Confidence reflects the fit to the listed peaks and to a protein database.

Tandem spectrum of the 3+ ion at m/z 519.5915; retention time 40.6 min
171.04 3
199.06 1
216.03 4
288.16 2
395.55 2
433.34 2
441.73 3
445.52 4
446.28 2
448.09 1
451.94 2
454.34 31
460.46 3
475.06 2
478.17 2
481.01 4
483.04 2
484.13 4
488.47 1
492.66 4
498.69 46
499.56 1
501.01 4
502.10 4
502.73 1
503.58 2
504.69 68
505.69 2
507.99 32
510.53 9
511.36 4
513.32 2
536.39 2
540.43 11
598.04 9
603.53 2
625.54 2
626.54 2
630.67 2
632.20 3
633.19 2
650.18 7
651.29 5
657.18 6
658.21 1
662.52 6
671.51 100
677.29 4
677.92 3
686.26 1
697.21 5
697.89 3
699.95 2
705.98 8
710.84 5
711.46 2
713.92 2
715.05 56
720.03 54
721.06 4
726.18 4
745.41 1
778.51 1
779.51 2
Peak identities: 536.39 (y4), 454.34 (y7(2+)), 540.43 (y9(2+)), 598.04 (y10(2+)), 671.51 (y11(2+)), 715.05 (y12(2+)), 216.03 (b2), 478.17 (b4), 650.18 (b6)
Peptide: (cam)-ASFDGDKKDFLEK, 0.85
Modified residues: carbamidomethylation on the N-terminus; Monoisotopic mass: 1555.7518 Da; Precursor error: +0.5 ppm; Share of listed intensity explained: 39%; Source protein: 6-phosphogluconate dehydrogenase, decarboxylating (gnd, Q931R3); Residues: 307-319; Measured neutral mass: 1555.753 Da; Stretches of unproven order: G5-D6, K7-D9, F10-K13

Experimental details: The biological source of the sample is Staphylococcus aureus subsp. aureus str. Newman. Glass-bead lysis, TCEP reduction, iodoacetamide alkylation, tryptic in-solution digest, C18 ZipTip desalting; nanoLC (20 cm C18, 180 min acetonitrile gradient) on Orbitrap Elite/Velos Pro, full scan at 60,000 resolution, top-20 CID MS/MS in ion trap. Conditions of this sample: strain: Newman; material: cells; medium: chemically defined medium without methionine; treatment: methionine addition after methionine deprivation; dose: 10 mM methionine; time: 240 min after methionine addition; method: Orbitrap Elite, label-free. Digestion protease: trypsin. The method of fragmentation was CID. Low-resolution MS/MS; allow 0.5 m/z on fragment masses.